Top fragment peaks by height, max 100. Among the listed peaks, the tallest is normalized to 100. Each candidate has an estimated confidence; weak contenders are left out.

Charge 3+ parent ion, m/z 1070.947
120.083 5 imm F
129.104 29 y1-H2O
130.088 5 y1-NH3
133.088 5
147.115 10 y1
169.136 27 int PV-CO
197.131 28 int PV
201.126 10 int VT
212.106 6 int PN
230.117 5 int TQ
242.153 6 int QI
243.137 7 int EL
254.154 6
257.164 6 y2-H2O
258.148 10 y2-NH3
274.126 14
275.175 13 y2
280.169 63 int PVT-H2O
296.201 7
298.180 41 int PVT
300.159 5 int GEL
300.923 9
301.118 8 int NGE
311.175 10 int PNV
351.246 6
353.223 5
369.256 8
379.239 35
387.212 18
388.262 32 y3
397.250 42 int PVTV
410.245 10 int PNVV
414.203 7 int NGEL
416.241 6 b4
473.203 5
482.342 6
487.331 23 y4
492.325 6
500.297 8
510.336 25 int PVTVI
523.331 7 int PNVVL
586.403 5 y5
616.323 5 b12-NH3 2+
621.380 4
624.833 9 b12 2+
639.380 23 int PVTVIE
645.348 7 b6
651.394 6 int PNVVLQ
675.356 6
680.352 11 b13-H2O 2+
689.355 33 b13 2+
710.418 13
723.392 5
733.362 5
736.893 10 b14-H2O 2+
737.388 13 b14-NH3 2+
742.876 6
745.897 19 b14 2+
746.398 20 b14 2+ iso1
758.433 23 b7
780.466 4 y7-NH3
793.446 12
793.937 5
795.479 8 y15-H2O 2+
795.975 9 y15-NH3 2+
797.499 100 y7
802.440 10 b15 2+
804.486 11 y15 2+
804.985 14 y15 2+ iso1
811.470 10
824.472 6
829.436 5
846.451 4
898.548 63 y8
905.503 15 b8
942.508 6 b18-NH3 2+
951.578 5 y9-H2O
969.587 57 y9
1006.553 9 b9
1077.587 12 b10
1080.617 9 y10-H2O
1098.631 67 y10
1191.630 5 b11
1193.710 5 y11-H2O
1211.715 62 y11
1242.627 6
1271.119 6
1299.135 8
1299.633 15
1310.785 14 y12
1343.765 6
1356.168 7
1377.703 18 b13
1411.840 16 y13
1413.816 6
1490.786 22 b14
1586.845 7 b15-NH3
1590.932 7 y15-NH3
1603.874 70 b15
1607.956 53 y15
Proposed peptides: {"KVGMTQIFTANGELIPVTVIEATPNVVLQK": "99%"}
Formula: C145H244N36O43S; Calculated mass: 3209.7734 Da; Bond coverage: 23 of 29; Observed mass: 3209.819 Da; Order taken from the database: K1-M4, T5-Q6, P16-V17, P24-N25

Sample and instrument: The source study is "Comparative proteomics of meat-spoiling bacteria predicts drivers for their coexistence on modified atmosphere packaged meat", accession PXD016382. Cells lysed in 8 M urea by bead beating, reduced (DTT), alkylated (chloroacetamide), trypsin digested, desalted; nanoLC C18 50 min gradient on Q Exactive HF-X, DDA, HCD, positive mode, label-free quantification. Experimental condition: material: bacterial cells; medium: meat simulation medium; time: exponential growth phase. The digestion used trypsin. Instrument and fragmentation method: Q Exactive HF-X, HCD.